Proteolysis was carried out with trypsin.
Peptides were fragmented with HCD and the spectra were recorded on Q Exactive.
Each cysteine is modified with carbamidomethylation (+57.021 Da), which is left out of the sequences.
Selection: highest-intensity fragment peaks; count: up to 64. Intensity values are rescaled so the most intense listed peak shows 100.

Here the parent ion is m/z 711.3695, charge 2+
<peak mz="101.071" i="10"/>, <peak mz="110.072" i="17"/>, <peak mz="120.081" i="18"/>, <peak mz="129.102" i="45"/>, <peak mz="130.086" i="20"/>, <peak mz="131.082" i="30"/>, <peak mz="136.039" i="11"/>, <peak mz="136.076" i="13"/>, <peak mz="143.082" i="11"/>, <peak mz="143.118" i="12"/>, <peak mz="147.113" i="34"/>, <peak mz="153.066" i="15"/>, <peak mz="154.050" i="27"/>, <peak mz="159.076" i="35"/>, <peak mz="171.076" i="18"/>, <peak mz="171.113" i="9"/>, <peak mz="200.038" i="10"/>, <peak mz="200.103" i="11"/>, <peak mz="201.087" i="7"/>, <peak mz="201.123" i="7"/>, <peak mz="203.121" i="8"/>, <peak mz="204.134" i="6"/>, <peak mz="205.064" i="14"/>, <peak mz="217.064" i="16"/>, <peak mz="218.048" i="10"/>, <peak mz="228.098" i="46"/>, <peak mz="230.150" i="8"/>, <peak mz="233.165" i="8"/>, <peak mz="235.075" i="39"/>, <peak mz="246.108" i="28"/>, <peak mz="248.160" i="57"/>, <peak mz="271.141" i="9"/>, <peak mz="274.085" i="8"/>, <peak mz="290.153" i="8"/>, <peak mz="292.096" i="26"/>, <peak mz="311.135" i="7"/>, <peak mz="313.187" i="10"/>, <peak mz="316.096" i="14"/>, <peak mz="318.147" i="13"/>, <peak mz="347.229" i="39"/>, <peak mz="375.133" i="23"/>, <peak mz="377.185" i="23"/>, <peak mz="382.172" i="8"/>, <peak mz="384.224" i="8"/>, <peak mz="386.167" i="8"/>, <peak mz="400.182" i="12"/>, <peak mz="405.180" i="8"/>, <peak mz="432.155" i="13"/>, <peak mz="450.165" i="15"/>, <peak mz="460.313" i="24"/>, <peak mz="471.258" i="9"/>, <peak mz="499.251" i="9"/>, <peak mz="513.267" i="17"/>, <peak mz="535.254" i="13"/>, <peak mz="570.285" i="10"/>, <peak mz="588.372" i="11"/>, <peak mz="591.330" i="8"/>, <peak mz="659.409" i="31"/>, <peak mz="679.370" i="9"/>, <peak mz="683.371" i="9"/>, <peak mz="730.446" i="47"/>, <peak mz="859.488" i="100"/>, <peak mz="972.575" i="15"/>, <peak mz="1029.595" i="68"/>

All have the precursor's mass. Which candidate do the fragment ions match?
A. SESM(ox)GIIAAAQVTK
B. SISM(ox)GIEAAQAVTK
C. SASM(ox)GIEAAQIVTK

C (SASM(ox)GIEAAQIVTK).

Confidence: secure, 99%
Fragment annotation:
  859.488 y8
  1029.595 y10
  248.160 y2
  730.446 y7
  228.098 b3-H2O
  129.102 y1-H2O
  347.229 y3
  235.075 internal-SM(ox)
  159.076 b2
  147.113 y1
  659.409 y6
  131.082 a2
  246.108 b3
  292.096 internal-SM(ox)G
  460.313 y4
  375.133 b4-H2O
  130.086 y1-NH3
  217.064 internal-SM(ox)-H2O
  450.165 b5
  972.575 y9
  205.064 internal-M(ox)G
  318.147 internal-M(ox)GI
  432.155 b5-H2O
  143.118 internal-GI-CO
  400.182 internal-EAAQ
  200.103 internal-AQ
  143.082 internal-AA
  588.372 y5
  313.187 internal-AQI
  101.071 imm Q
  499.251 b6-CH4SO
  679.370 precursor-CH4SO²⁺
  171.113 internal-GI
  271.141 internal-AAQ
  405.180 internal-SM(ox)GI
  384.224 internal-AAQI
  230.150 y2-H2O
  386.167 b5-CH4SO
  274.085 internal-SM(ox)G-H2O
  201.123 internal-VT
  201.087 internal-EA